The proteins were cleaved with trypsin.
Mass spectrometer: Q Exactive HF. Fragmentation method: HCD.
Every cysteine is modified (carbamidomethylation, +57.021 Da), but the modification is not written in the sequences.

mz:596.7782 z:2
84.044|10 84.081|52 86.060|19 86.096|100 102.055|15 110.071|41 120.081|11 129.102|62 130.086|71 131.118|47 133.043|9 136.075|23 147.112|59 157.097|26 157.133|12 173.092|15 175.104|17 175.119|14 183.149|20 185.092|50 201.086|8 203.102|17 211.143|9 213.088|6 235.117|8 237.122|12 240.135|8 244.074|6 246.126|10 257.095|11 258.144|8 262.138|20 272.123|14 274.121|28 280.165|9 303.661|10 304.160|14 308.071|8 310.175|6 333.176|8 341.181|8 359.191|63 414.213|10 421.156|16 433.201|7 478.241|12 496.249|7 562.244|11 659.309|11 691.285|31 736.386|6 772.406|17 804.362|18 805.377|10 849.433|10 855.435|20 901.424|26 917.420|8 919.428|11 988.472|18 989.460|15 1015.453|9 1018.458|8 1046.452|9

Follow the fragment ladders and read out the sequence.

Precursor at m/z 596.7782 and 2+, hence neutral mass 1191.542 Da.

y ladder (C-terminus first), start = water + proton (19.018):
y1 147.112: +128.094 = K
y2 262.138: +115.026 = D
y3 359.191: +97.053 = P
y4 496.249: +137.058 = H
y5 659.309: +163.060 = Y
y7 919.428: +260.119 = possibly L/I + M(+15.99), or P + Y (order not shown)
From the last y ion to the intact peptide (MH+): 273.12 = possibly C(+57.02) + L/I, or S + W (order not shown)

From a start of one proton (1.007), the b ions read from the N-terminal end:
b2 274.121: +273.114 = possibly C(+57.02) + L/I, or S + W (order not shown)
b3 421.156: +147.035 = M(+15.99)

The complement of y 659.309 lies 113.09 from b 421.156: L/I

Together the steps give [gap 273.114]M[Oxidation]LYHPDK, with each open stretch written as its mass. Each L may be isoleucine.

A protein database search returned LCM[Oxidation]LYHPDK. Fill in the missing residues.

- LC[Carbamidomethyl]: calculated 273.115, observed 273.114
Whole peptide: calculated 1191.542 Da, measured 1191.542.

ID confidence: 0.99
What each peak is: 86.096 imm(L/I), 130.086 y1-NH3, 359.191 y3, 129.102 y1-H2O, 147.112 y1, 84.081 imm(K-NH3), 185.092 internal PD-CO, 110.071 imm(H), 274.121 b2, 901.424 y7-H2O, 136.075 imm(Y), 855.435 y7-CH4SO, 262.138 y2, 421.156 b3, 478.241 y4-H2O, 659.309 y5, 919.428 y7, 414.213 internal LYH, 246.126 a2, 133.043 imm(C(cam)), 235.117 internal HP, 308.071 internal CM[Oxidation], 341.181 y3-H2O, 496.249 y4, 213.088 internal PD